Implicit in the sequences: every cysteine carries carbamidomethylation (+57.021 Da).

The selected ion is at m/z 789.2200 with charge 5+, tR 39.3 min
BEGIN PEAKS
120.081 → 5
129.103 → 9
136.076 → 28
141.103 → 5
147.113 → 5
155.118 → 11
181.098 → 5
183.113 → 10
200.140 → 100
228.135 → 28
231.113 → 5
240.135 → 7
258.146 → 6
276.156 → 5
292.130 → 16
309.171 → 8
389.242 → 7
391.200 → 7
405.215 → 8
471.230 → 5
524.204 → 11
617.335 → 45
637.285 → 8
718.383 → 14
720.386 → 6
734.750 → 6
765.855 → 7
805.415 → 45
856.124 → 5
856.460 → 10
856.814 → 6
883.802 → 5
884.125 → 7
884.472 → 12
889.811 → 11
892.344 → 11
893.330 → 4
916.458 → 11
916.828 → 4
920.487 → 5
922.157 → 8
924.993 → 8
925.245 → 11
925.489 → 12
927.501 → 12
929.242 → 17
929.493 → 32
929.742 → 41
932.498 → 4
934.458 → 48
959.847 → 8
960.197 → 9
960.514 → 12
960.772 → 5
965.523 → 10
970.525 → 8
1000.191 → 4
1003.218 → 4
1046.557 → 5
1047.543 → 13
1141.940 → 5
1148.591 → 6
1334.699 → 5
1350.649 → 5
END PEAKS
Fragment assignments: 147.113 (y1 +K); 276.156 (y2 +E); 389.242 (y3 +L); 617.335 (y5 +PM); 309.171 (y5²⁺); 718.383 (y6 +T); 805.415 (y7 +S); 934.458 (y8 +E); 1047.543 (y9 +L); 1148.591 (y10 +T); 1350.649 (y12 +SD); 228.135 (b2 +NI); 391.200 (b3 +Y); 1003.218 (b25³⁺); 129.103 (y1-H2O); 258.146 (y2-H2O); 1334.699 (y23-H2O²⁺); 200.140 (a2); 292.130 (int(YQ)); 405.215 (int(IYQ)); 471.230 (int(PMLE)); 120.081 (Imm-F); 136.076 (Imm-Y)
Candidate peptides:
1. NIYQFDFKAKKYRKVAGKEIYSDTLESTPMLEK with an M+1 precursor, 0.90
PTMs: none; Monoisotopic mass: 3940.0445 Da; Share of listed intensity explained: 52%; Bonds covered: 12 of 32; Protein: Inositol polyphosphate-5-phosphatase A (INPP5A, Q14642); Location: 116-148; Protein's organism: Homo sapiens; Precursor neutral mass: 3941.064 Da (M+1 peak)

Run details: Source species: Homo sapiens. Proteins were proteolysed with trypsin. Precursors were fragmented using HCD.